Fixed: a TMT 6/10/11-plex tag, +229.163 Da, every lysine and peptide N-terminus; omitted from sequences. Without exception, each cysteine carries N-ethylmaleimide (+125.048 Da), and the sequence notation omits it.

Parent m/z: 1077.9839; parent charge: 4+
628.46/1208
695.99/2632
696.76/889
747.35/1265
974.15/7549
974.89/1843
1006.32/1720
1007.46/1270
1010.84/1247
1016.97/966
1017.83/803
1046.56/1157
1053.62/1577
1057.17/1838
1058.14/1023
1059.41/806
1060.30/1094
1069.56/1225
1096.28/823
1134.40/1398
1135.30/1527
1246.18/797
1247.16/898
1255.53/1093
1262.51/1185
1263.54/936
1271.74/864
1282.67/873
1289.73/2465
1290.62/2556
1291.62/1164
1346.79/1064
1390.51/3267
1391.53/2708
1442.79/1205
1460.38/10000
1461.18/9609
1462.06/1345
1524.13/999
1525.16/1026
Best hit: GTMCMQQQQPMLSTQDFNMAAEIDPMNSDVYHHR, about even
Observed mass: 4307.906 Da
Assignments:
| m/z | ion |
|---|---|
| 1460.38 | y25++ |
| 974.15 | y25+++ |
| 1390.51 | b9 |
| 1391.53 | b9 isotope |
| 1289.73 | y22++ |
| 1006.32 | b6 |
| 1134.40 | b7 |
| 1007.46 | b6 isotope |
| 747.35 | b4 |
| 628.46 | y10++ |
| 1262.51 | b8 |
| 1255.53 | y10 |
| 1524.13 | y26++ |
| 1263.54 | b8 isotope |
| 1246.18 | y21++ |

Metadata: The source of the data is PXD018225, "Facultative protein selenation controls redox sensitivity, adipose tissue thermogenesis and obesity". The specimen is from Mus musculus. Digestion enzyme: trypsin. Mass spectrometer: LTQ Orbitrap Velos. Fragmentation method: CID. MS2 resolution: low (0.5 m/z tolerance).